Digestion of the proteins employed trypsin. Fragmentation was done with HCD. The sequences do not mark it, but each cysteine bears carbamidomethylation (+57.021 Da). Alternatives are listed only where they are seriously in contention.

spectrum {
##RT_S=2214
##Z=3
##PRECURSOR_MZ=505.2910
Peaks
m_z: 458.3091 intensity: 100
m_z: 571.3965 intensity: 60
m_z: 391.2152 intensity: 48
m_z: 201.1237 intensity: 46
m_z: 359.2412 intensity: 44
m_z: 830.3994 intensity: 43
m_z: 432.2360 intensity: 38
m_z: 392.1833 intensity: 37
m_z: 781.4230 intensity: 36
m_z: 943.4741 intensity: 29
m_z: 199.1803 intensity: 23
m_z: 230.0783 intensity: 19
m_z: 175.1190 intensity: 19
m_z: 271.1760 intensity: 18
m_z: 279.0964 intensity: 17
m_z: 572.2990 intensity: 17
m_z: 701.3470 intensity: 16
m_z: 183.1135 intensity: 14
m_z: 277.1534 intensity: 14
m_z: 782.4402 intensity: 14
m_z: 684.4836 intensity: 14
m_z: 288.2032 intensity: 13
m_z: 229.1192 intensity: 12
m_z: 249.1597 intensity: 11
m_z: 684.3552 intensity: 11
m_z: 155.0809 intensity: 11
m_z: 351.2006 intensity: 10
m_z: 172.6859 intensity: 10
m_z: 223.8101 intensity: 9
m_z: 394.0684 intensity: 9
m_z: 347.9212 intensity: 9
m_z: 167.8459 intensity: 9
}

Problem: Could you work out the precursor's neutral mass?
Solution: The value is 1512.851 Da, the product of (m/z − 1.00728) and 3.

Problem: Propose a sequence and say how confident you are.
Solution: KQDSLEELIVAIR
Match probability: 0.99

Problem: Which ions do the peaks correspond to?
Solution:
- 175.1190: y1
- 288.2032: y2
- 359.2412: y3
- 458.3091: y4
- 571.3965: y5
- 684.4836: y6
- 572.2990: b5
- 701.3470: b6
- 943.4741: b8
- 271.1760: y2-17
- 183.1135: SL-18 internal
- 201.1237: SL internal

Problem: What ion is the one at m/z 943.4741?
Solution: The identity of the m/z 943.4741 peak is b8: the first 8 residues (KQDSLEEL), charge 1+.